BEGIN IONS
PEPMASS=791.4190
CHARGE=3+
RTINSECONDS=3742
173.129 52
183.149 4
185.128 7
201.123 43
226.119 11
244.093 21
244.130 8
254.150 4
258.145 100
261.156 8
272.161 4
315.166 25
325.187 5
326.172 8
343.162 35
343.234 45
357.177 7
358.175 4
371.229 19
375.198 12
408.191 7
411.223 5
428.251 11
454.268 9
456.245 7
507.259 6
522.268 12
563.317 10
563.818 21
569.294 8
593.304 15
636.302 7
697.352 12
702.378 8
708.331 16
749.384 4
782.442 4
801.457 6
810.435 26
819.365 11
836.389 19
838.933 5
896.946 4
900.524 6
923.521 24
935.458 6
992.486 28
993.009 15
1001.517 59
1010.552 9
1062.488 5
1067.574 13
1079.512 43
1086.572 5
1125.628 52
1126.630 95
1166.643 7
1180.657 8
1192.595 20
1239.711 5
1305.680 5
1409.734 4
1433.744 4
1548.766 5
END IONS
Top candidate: SLGIPLDKDQLLSGVQDAFNNK (confidence 99%)
PTMs: none
Formula: C104H170N28O35
Theoretical neutral mass: 2371.2383 Da
Matched intensity: 59%
Bonds covered: 17 of 21
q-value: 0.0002
Species: Photorhabdus laumondii
Ions assigned:
- 258.145: b3
- 1001.517: y18²⁺
- 173.129: a2
- 343.234: a4
- 1079.512: y10
- 201.123: b2
- 992.486: y9
- 1192.595: y11
- 836.389: y7
- 371.229: b4
- 708.331: y6
- 593.304: y5
- 993.009: y18-NH3²⁺
- 1067.574: b10
- 522.268: y4
- 697.352: int. PLDKDQ
- 375.198: y3
- 819.365: y7-NH3
- 454.268: int. PLDK
- 261.156: y2
- 244.130: y2-NH3
- 569.294: int. PLDKD
- 1180.657: b11
- 326.172: int. PLD
- 357.177: int. DQL
- 935.458: y8
- 1086.572: y20²⁺
- 1305.680: y12
- 1062.488: y10-NH3
- 1548.766: y14
- 838.933: y15²⁺
- 1433.744: y13
- 358.175: y3-NH3
Looks chimeric with: AGDVIPQVVGVLEER, 2+, precursor 790.94. Ions: b3 244.093, b4 343.162, b5 456.245, y6 702.378, y7 801.457, y8 900.524, y10 1125.628

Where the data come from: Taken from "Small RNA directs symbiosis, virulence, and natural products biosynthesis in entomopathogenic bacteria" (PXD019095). Sample species: Photorhabdus laumondii. Enzymatic digestion was performed using trypsin. MS/MS acquired on Q Exactive.